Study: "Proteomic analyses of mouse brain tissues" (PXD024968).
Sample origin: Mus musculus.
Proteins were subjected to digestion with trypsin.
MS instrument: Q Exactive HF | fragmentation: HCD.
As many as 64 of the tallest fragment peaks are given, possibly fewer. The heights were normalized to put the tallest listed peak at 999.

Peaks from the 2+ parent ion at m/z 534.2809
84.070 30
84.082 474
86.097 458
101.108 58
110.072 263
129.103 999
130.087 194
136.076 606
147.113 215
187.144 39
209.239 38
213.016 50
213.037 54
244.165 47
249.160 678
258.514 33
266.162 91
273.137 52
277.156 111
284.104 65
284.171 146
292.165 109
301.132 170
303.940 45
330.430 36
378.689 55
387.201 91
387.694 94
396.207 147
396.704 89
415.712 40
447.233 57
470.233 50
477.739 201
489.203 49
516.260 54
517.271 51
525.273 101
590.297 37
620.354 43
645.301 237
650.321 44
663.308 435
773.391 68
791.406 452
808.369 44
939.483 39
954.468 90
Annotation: y(1) +K (147.113) | y(2) +H (284.171) | y(3) +Y (447.233) | y(5) +ES (663.308) | y(6) +K (791.406) | y(6)++ (396.207) | y(7) +Y (954.468) | y(7)++ (477.739) | b(2) +LY (277.156) | y(1)-H2O (129.103) | y(1)-NH3 (130.087) | y(2)-H2O (266.162) | y(4)-H2O (516.260) | y(5)-H2O (645.301) | y(6)-H2O (773.391) | y(6)-H2O++ (387.201) | y(6)-NH3++ (387.694) | b(4)-NH3 (517.271) | a(2) (249.160) | precursor-H2O++ (525.273) | int. YH-CO (273.137) | int. YK (292.165) | int. YH (301.132) | Imm-K-NH3 (84.082) | Imm-L/I (86.097) | Imm-K (101.108) | Imm-H (110.072) | Imm-Y (136.076)
Top candidate: LYKESYHK, confident
Mods: none
Formula: C50H74N12O14
Precursor mass error: +2.3 ppm
Matched intensity: 88%
Organism: Mus musculus
Observed mass: 1066.547 Da
Residues whose order the peaks leave open: E4-S5